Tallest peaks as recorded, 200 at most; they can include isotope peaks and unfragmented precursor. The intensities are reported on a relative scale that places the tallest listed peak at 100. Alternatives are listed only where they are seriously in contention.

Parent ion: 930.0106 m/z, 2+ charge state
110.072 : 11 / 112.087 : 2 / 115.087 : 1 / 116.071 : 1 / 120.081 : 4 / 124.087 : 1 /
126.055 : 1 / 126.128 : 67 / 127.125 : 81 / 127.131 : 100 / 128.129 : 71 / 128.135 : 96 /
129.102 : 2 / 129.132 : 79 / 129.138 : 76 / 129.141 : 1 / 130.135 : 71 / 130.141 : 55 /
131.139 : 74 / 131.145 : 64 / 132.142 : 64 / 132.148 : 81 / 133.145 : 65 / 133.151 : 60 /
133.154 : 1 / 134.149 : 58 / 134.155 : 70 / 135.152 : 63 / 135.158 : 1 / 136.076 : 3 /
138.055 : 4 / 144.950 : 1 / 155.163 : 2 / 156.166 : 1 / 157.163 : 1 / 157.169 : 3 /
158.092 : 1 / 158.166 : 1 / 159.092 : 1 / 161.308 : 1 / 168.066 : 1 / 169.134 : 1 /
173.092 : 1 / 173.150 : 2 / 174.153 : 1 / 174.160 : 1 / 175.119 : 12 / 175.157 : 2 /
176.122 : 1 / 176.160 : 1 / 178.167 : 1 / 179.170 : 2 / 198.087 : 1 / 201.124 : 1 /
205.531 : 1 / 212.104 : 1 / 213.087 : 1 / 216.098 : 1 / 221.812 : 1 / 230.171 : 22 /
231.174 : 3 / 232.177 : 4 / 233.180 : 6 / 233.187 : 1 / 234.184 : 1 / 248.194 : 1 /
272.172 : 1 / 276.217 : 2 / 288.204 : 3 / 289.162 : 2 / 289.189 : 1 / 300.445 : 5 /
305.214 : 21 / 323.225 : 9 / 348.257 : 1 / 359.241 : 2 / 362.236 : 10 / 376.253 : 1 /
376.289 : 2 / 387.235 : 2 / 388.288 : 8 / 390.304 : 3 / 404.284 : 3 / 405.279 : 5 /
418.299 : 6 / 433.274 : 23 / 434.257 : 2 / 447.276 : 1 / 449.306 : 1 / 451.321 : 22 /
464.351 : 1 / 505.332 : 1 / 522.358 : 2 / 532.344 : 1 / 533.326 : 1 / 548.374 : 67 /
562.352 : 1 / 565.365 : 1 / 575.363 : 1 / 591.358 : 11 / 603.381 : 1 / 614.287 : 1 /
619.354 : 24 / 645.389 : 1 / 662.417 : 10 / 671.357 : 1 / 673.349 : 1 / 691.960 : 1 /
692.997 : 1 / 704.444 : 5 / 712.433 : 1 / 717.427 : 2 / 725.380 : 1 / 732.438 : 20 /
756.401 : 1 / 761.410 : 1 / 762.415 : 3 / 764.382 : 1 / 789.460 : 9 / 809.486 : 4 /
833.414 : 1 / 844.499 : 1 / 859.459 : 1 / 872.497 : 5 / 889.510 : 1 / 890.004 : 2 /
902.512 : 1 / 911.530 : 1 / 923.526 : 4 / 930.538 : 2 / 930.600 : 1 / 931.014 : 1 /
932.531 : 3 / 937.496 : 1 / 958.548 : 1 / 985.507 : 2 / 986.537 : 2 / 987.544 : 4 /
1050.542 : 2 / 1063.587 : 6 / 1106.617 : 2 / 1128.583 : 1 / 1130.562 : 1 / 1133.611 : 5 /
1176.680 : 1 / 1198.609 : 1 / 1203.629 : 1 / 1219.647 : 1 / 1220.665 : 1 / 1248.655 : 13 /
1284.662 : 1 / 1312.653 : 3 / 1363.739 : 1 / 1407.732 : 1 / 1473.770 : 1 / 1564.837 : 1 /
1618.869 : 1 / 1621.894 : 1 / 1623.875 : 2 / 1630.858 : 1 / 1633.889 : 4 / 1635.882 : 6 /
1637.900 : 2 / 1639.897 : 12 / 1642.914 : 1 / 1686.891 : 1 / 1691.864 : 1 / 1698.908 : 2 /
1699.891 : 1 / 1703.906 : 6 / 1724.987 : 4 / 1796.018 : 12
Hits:
1. (tmtpro)-GAWLGM(ox)NFNPK(tmtpro) (prob. 99%)
Modifications: a TMTpro tag on the N-terminus, oxidation on M6 and a TMTpro tag on K11
Formula: C73[13C]14H133N17[15N]4O21S
Error: +0.5 ppm
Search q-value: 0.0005
From protein: C-type mannose receptor 2 (MRC2, Q9UBG0)
Position in protein: 1327-1337
Precursor neutral mass: 1858.007 Da
Ions assigned: F immonium = 120.08, reporter ion = 126.13, reporter ion = 127.13, reporter ion = 127.13, reporter ion = 128.13, reporter ion = 128.14, reporter ion = 129.13, reporter ion = 129.14, reporter ion = 129.14, reporter ion = 130.14, reporter ion = 130.14, reporter ion = 131.14, reporter ion = 131.15, reporter ion = 132.14, reporter ion = 132.15, reporter ion = 133.15, reporter ion = 133.15, reporter ion = 133.15, reporter ion = 134.15, reporter ion = 134.16, reporter ion = 135.15, reporter ion = 135.16, W immonium = 159.09, int(NP) = 212.10, tag ion = 305.21, b1 = 362.24, a2 = 405.28, b2 = 433.27, y1 = 451.32, y2 = 548.37, a3 = 591.36, b3 = 619.35, y3-17 = 645.39, y3 = 662.42, a4 = 704.44, b4 = 732.44, b5 = 789.46, y4 = 809.49, b6-64 = 872.50, y5 = 923.53, b7-64 = 986.54, b7 = 1050.54, y7-64 = 1063.59, b8-64 = 1133.61, y8-64 = 1176.68

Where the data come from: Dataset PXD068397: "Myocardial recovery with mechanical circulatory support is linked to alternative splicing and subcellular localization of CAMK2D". Origin (species): Homo sapiens. Digestion was done with trypsin. Instrument = Q Exactive HF-X. Peaks come from MaxQuant's processed lists, in which most multiply charged fragments are given as 1+.